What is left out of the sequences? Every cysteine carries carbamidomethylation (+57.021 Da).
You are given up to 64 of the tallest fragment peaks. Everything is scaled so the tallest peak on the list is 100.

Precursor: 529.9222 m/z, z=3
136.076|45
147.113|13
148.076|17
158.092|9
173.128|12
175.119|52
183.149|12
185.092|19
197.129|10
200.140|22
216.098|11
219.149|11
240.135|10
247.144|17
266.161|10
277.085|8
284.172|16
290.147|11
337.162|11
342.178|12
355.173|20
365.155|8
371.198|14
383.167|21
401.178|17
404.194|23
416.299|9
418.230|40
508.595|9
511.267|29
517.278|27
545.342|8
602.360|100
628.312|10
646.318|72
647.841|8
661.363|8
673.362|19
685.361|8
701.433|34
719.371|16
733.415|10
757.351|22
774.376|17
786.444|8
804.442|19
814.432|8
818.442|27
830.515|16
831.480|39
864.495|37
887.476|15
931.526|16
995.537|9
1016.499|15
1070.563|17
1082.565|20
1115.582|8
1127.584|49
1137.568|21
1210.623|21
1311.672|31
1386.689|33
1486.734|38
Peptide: M[+15.9949]ETQSMYVGELKR
Estimated probability: 0.99
Modifications: oxidation on M1; Elemental formula: C66H110N18O23S2; Calculated mass: 1586.7433 Da; Precursor mass error: +0.9 ppm; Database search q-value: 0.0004; Protein: TNF receptor-associated factor 6 (Traf6, P70196); Species: Mus musculus; Neutral mass: 1586.745 Da; Order not fixed by the main ion series: M1-E2, L11-K12
Fragment ions: 175.119 is y1 +R; 416.299 is y3 +LK; 545.342 is y4 +E; 602.360 is y5 +G; 701.433 is y6 +V; 864.495 is y7 +Y; 995.537 is y8 +M; 1082.565 is y9 +S; 1210.623 is y10 +Q; 1311.672 is y11 +T; 277.085 is b2 +M[+15.9949]E; 158.092 is y1-NH3; 200.140 is y3-NH3++; 136.076 is Y immonium

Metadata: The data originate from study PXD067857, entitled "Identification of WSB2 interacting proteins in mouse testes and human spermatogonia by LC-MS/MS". The study's record names Homo sapiens and Mus musculus. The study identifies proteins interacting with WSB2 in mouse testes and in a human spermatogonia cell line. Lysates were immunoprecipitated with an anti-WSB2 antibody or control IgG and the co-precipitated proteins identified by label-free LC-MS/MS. Sample conditions: material: testis lysate; treatment: anti-WSB2 pull-down. The digesting enzyme was trypsin. The experiment used Orbitrap Fusion Lumos as its mass spectrometer. Fragments with a clear isotope pattern were recalculated as singly charged ions.